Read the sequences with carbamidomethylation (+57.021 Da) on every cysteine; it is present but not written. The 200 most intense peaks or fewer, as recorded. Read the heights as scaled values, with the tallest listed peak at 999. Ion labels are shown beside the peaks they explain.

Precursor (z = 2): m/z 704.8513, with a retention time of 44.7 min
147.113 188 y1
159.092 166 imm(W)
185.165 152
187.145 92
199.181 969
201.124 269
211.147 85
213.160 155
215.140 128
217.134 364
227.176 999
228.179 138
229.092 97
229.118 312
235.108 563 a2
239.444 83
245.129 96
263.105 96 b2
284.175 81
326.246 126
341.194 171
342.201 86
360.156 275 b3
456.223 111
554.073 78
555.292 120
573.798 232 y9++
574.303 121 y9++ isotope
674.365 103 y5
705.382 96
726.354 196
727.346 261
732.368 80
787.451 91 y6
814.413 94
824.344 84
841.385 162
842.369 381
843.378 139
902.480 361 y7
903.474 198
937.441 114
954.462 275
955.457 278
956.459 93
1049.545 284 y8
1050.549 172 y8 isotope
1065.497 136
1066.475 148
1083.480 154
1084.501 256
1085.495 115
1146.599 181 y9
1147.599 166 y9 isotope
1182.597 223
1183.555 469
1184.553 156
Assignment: DFPFDINNLWK
Assignment confidence: 99%
Competing matches: none close
PTMs: none
Chemical formula: C68H93N15O18
Theoretical neutral mass: 1407.6823 Da
Intensity explained: 25%
Bonds covered: 6 of 10
Observed mass: 1407.688 Da

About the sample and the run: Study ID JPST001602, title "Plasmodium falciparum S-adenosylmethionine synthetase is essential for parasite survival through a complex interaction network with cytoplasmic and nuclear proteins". Recorded for this sample: organism: Plasmodium falciparum; strain: NF54; extract: streptavidin pull-down of biotinylated proteins; method: nanoLC-MS/MS Orbitrap Exploris 480 DDA positive mode. Proteins were digested with trypsin. Fragmentation was done with HCD.